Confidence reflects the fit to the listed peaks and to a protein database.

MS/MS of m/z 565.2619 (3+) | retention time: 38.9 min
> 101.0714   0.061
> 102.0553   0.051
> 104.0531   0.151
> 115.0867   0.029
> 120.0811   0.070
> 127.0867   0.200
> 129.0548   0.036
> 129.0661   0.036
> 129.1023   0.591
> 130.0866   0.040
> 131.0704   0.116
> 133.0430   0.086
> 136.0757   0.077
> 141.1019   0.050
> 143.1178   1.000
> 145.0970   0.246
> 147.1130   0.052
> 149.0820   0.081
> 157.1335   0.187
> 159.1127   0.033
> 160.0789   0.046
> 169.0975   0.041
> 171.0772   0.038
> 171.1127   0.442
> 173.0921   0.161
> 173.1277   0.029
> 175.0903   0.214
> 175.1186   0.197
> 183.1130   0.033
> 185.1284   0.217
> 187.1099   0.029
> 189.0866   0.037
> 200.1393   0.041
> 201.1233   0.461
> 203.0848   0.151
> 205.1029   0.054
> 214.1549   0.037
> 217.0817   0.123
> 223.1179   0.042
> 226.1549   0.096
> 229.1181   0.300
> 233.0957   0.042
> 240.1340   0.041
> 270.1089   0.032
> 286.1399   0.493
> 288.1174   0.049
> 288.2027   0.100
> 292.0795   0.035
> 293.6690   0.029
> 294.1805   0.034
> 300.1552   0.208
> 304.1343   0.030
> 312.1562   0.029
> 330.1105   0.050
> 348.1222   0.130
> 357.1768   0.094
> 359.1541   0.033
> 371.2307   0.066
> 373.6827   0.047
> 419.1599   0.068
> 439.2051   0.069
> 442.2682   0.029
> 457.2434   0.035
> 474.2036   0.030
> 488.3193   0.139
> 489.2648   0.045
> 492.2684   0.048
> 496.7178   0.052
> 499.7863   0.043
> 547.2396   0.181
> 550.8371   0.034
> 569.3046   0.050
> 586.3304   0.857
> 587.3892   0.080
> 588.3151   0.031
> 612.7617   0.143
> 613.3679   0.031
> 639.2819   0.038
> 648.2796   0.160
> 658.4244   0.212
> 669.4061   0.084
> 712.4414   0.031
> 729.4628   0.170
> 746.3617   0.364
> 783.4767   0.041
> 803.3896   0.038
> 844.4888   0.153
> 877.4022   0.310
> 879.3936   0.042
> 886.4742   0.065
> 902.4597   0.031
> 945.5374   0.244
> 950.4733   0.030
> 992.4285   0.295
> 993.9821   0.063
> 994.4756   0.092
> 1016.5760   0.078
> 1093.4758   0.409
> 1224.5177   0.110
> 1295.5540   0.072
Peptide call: GLDIAMTDMC[Carbamidomethyl]PGEKR
Confidence: very high, 99%
Runners-up: -
Calculated mass: 1692.7633 Da | Precursor error: +0.3 ppm | Intensity explained: 62% | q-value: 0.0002 | Source protein: Peptidyl-prolyl cis-trans isomerase FKBP7 (FKBP7, Q9Y680) | Residues: 95-109 | Organism: Homo sapiens | Observed mass: 1692.764 Da
Peak identities: imm. E 102.0553 | imm. M 104.0531 | imm. C(cam) 133.0430 | a2 143.1178 | internal IA-CO 157.1335 | b2 171.1127 | internal AM-CO 175.0903 | y1 175.1186 | internal IA 185.1284 | internal TD-CO 189.0866 | internal LD-CO 201.1233 | internal AM 203.0848 | internal TD 217.0817 | internal LD 229.1181 | internal MT 233.0957 | b3 286.1399 | internal MC[Carbamidomethyl] 292.0795 | y5^2 293.6690 | internal DIA 300.1552 | internal AMT 304.1343 | internal MTD-H2O 330.1105 | internal MTD 348.1222 | y6^2 373.6827 | internal AMTD 419.1599 | y7^2 439.2051 | y8^2 496.7178 | y9^2 547.2396 | y5-NH3 569.3046 | y5 586.3304 | y10^2 612.7617 | y11^2 648.2796 | y6 746.3617 | y7 877.4022 | y8 992.4285 | y9 1093.4758 | y10 1224.5177 | y11 1295.5540

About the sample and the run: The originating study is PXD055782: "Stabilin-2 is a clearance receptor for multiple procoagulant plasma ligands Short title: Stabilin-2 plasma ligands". The sample is from Homo sapiens. Sample details: material: cultured cells incubated with human plasma; treatment: human plasma and biotin (TurboID proximity labeling); extract: streptavidin pull-down of biotinylated proteins. Digestion: trypsin. Instrument: Q Exactive (fragmentation by HCD).